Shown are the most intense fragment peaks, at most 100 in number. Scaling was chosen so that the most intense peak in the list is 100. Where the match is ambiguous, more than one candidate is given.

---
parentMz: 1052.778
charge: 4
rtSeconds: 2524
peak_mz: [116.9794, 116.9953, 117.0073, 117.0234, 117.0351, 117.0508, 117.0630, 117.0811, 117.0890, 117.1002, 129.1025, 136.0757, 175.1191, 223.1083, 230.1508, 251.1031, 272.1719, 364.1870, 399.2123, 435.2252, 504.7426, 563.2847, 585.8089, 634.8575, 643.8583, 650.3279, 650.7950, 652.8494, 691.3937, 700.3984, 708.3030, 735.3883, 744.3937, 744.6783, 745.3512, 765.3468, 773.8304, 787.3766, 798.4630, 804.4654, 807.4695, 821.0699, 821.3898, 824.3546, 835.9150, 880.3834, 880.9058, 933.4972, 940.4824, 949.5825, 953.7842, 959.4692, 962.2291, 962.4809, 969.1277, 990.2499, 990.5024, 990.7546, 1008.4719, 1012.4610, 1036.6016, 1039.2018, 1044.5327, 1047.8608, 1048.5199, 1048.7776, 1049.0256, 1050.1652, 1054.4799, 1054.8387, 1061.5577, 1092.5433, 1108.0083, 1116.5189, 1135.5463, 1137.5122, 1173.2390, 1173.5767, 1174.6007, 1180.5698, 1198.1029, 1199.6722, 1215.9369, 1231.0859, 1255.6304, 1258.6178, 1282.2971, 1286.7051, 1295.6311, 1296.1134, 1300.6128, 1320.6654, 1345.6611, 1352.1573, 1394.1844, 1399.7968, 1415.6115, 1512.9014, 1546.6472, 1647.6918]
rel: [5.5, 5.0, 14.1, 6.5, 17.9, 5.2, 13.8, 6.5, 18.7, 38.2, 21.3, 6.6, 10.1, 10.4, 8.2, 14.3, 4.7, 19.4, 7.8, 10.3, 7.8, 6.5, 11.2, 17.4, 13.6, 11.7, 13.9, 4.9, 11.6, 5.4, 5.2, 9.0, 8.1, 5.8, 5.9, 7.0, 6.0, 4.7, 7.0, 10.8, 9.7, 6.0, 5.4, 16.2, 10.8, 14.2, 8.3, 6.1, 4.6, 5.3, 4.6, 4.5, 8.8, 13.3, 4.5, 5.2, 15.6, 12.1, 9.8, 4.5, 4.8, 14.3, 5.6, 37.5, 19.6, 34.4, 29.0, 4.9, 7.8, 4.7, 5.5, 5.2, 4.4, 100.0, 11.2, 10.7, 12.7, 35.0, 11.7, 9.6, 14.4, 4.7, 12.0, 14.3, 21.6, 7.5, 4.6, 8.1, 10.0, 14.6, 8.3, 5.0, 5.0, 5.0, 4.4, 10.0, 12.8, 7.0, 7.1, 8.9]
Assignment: SYLAQKIEQLETTLETKPMSMDQEKDMIREIESHR
Probability: 99%
Molecular formula: C178H295N49O62S3
Calculated monoisotopic mass: 4207.0599 Da
Bonds covered: 18 of 34
Taxon: Methanococcus maripaludis
Assignments: imm. Y = 136.0757, y1 = 175.1191, a2 = 223.1083, b2 = 251.1031, b3 = 364.1870, y3 = 399.2123, b4 = 435.2252, b5 = 563.2847, y9++ = 585.8089, b13-H2O++ = 744.3937, y18+++ = 744.6783, y19+++ = 787.3766, b7 = 804.4654, y20+++ = 821.0699, y13++ = 835.9150, b8 = 933.4972, y24+++ = 969.1277, y33++++ = 990.2499, y33++++ 13C = 990.5024, y33++++ 13C2 = 990.7546, b9-NH3 = 1044.5327, p-NH3++++ = 1048.5199, p-NH3++++ 13C = 1048.7776, p-NH3++++ 13C2 = 1049.0256, b9 = 1061.5577, y27+++ = 1092.5433, y18-NH3++ = 1108.0083, y18++ = 1116.5189, y28+++ = 1135.5463, y29+++ = 1173.2390, y29+++ 13C = 1173.5767, y19++ = 1180.5698, y30+++ = 1215.9369, y20++ = 1231.0859, y31+++ = 1258.6178, y32+++ = 1282.2971, y21++ = 1295.6311, y22++ = 1352.1573, y23-NH3++ = 1394.1844

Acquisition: Organisms in this study: Nitratidesulfovibrio vulgaris str. Hildenborough and Methanococcus maripaludis S2. The sample: treatment: monoculture; material: whole cells; medium: CCMA medium, anaerobic, 37 °C; time: stationary phase. Protein cleavage by trypsin. Run on Orbitrap Exploris 480, fragmented with HCD.